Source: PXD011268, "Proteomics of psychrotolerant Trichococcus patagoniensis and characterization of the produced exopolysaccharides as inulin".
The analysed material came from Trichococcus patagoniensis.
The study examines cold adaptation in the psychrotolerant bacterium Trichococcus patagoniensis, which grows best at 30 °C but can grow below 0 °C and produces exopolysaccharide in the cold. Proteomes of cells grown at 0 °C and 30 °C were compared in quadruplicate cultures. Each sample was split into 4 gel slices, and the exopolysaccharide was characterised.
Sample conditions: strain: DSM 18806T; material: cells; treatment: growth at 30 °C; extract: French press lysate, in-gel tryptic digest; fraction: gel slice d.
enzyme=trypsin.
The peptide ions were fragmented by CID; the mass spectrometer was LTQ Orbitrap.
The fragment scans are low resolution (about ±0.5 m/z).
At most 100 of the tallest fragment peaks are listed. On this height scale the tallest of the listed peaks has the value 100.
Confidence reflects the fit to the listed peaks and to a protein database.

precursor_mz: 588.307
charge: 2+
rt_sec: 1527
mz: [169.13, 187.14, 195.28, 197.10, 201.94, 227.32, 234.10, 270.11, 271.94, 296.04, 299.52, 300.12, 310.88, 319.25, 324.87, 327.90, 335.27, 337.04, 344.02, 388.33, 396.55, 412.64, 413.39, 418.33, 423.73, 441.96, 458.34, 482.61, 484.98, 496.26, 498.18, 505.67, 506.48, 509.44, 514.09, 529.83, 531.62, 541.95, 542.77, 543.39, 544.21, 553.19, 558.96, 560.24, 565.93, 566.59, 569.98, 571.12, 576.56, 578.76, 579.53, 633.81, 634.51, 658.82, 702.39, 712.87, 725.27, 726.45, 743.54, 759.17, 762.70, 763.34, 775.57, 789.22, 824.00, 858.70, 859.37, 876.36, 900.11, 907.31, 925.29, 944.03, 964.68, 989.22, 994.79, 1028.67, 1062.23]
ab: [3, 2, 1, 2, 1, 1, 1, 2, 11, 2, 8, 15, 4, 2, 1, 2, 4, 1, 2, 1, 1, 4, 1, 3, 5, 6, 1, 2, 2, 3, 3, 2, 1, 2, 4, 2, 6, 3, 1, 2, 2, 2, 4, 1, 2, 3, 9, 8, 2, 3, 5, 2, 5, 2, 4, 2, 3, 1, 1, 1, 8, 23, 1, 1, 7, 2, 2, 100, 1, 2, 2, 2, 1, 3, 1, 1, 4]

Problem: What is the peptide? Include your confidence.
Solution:
1. LWIENNATSK | secure, 99%

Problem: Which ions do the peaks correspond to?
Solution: 876.36 y8, 763.34 y7, 300.12 b2, 271.94 a2, 335.27 y3, 859.37 y8-NH3, 925.29 b8-NH3

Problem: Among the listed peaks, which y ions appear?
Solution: y3, y7 and y8.